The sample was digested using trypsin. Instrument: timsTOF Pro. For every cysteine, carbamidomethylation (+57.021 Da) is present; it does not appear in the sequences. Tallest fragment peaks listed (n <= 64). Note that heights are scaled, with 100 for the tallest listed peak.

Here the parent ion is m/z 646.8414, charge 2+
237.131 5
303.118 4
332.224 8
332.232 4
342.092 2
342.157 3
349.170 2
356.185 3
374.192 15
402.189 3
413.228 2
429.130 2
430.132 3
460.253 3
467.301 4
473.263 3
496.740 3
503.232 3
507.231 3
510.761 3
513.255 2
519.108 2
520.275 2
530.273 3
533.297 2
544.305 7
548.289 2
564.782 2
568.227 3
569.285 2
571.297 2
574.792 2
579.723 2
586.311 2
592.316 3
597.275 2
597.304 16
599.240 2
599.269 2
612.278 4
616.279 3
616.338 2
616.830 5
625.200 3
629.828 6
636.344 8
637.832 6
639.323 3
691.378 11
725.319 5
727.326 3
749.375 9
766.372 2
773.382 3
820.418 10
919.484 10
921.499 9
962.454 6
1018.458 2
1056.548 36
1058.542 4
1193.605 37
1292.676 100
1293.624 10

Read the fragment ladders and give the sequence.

Precursor record: m/z 646.8414 | charge 2+ | neutral mass 1291.668 Da.

Reading the y ions from the C-terminus, with water plus a proton (19.018) as the start:
y(n) 332.232: +313.214 = unidentified residues
y(n) 544.305: +212.073 = perhaps D + P (order unknown)
y(n) 691.378: +147.073 = F
y(n) 820.418: +129.040 = E
y(n) 919.484: +99.066 = V
y(n) 1056.548: +137.064 = H
y(n) 1193.605: +137.057 = H
Delta (MH+ - last y): 99.07 = V

b series read N-terminus first; origin at a proton (1.007):
b2 237.131: +236.124 = perhaps H + V (order unknown)
b3 374.192: +137.061 = H
b4 473.263: +99.071 = V
b6 749.375: +276.112 = perhaps E + F (order unknown)
b(n) 1018.458: +269.083 = unidentified residues
Last b -> MH+ - H2O (whole peptide): 256.21 = perhaps K + K

Across the two ladders, b 1018.458 to the complement of y 332.232: 57.01 = G

That gives VHHVEF(212.073 Da)G(256.21 Da); these steps do not settle the rest.

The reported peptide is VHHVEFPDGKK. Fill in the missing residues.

PD accounts for the 212.073 gap (calc. 212.080).
KK accounts for the 256.21 gap (calc. 256.190).
Total: 1291.667 Da calculated, 1291.668 Da from the precursor.

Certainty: 0.99
Peak annotations:
237.131	b2
332.232	y3
356.185	b3-H2O
374.192	b3
460.253	y8++
473.263	b4
503.232	internal HHVE
544.305	y5
564.782	b10-H2O++
597.304	y10++
637.832	precursor-H2O++
691.378	y6
749.375	b6
820.418	y7
919.484	y8
1018.458	b9
1056.548	y9
1193.605	y10
1292.676	precursor